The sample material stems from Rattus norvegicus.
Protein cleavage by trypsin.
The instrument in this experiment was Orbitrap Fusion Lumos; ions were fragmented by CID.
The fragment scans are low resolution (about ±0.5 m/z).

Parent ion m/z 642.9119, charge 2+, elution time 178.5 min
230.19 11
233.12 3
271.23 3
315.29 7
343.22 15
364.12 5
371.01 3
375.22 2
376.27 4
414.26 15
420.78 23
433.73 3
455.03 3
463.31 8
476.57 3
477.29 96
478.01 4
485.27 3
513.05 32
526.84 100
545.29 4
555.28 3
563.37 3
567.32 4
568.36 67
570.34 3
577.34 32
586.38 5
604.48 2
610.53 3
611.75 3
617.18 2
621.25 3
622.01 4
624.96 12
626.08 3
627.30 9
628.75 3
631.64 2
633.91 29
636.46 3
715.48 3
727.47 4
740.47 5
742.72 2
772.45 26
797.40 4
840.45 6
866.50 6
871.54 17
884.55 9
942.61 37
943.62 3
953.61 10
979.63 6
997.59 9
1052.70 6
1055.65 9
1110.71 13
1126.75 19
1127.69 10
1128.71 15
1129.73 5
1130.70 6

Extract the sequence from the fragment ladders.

The precursor at m/z 642.9119, charge 2+, has a neutral mass of 1283.809 Da.

y ions: C-terminus first, starting mass water plus a proton (19.018):
y(n) 545.29: +526.27 = a gap (residues unknown)
y(n) 715.48: +170.19 = a mass that would fit A + V, or G + L/I
y(n) 772.45: +56.97 = G
y(n) 871.54: +99.09 = V
y(n) 942.61: +71.07 = A
From the end of the y ladder to the whole peptide (MH+): 342.21 = L/I with the terminal +229.16

b ions: N-terminus first, starting mass one proton (1.007):
b1 343.22: +342.21 = L/I with the terminal +229.16
b2 414.26: +71.04 = A
b(n) 570.34: +156.08 = a mass that would fit R, or G + V
b(n) 627.30: +56.96 = G
b(n) 740.47: +113.17 = L/I
b(n) 797.40: +56.93 = G
b(n) 884.55: +87.15 = S
b(n) 997.59: +113.04 = L/I
b(n) 1110.71: +113.12 = L/I
Last b ion to whole peptide (MH+, less water): 156.10 = R

The matched peptide reads [TMT6plex]-LAVGGLGSIIR and has a calculated mass of 1283.813 Da. The mass differences alone cannot distinguish L from I.

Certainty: near certain, 99%
Fragment ions: y2-NH3 = 271.23, a1 = 315.29, b1 = 343.22, b2 = 414.26, a3 = 485.27, y5 = 545.29, b4 = 570.34, b5 = 627.30, prec-H2O²⁺ = 633.91, y7 = 715.48, b6 = 740.47, y8 = 772.45, b7 = 797.40, b8-H2O = 866.50, y9 = 871.54, b8 = 884.55, y10 = 942.61, y10+i = 943.62, b9-H2O = 979.63, b9 = 997.59, b10 = 1110.71